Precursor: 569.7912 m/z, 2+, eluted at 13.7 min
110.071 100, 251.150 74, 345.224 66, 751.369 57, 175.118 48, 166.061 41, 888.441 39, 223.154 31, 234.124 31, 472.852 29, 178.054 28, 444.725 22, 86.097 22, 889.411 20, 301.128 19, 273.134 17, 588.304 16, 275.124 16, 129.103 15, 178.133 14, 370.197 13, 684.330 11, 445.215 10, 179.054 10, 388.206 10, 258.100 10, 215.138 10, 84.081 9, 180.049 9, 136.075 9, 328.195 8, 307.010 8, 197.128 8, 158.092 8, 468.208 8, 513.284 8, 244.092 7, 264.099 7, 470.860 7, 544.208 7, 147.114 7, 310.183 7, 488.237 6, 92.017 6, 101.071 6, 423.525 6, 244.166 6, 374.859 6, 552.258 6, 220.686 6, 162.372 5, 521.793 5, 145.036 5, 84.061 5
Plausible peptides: {"LHHYQDGIR": "near certain, 99%"}
Modified residues: none; Chemical formula: C50H75N17O14; Precursor error: -0.1 ppm; Cleavages seen: 5 of 8; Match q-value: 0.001; Protein: HECT-type E3 ubiquitin transferase (Herc1, E9PZP8); Position in protein: 1703-1711; Observed mass: 1137.568 Da
Peak labels: 86.097 imm L/I, 101.071 imm Q, 110.071 imm H, 136.075 imm Y, 158.092 y1-NH3, 175.118 y1, 223.154 a2, 244.092 internal-QD, 251.150 b2, 273.134 internal-HY-CO, 275.124 internal-HH, 301.128 internal-HY, 328.195 y3-NH3, 345.224 y3, 370.197 b3-H2O, 388.206 b3, 444.725 y7²⁺, 544.208 internal-HYQD, 588.304 y5, 751.369 y6, 888.441 y7

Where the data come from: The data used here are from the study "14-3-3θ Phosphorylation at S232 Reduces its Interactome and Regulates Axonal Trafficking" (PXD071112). The sample under study is from Mus musculus. Sample details: material: cerebral cortex; genotype: Cre control; sex: male; time: 3 months of age; extract: anti-14-3-3θ immunoprecipitation. Enzyme: trypsin. MS instrument: LTQ Orbitrap Velos | fragmentation: HCD.